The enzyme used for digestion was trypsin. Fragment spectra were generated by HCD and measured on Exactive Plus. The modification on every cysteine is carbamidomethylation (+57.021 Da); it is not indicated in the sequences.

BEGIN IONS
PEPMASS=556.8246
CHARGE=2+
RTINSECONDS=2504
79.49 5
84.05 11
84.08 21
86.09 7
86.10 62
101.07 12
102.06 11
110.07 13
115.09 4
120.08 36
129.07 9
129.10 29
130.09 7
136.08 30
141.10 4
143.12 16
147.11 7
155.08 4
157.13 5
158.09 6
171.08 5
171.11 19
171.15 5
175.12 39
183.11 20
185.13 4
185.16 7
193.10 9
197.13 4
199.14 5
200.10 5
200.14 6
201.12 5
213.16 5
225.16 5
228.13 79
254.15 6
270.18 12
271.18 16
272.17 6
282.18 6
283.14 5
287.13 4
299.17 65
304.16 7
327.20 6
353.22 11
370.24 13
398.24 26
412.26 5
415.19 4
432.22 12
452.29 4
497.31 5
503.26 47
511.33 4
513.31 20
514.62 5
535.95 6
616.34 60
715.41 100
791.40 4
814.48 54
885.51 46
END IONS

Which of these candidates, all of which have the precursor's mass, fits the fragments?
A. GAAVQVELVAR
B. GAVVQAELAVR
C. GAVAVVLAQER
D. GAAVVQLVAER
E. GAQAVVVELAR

Chosen: C (GAVAVVLAQER). b and y ions matched in the spectrum: 5 for A, 5 for B, 13 for C, 8 for D and 2 for E.

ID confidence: 0.99
Peak assignments: imm L/I (86.10), a(2)+ (101.07), b(2)+ (129.07), int AV-CO (143.12), int LA-CO (157.13), y(1)-NH3+ (158.09), int AV (171.11), int VV-CO (171.15), y(1)+ (175.12), int LA (185.13), int VL-CO (185.16), int VV (199.14), int AQ (200.10), a(3)+ (200.14), int VL (213.16), b(3)+ (228.13), int VAV (270.18), a(4)+ (271.18), y(2)-NH3+ (287.13), b(4)+ (299.17), y(2)+ (304.16), a(5)+ (370.24), b(5)+ (398.24), int VLAQ (412.26), y(3)-NH3+ (415.19), y(3)+ (432.22), b(6)+ (497.31), y(4)+ (503.26), y(5)+ (616.34), y(6)+ (715.41), y(7)+ (814.48), y(8)+ (885.51)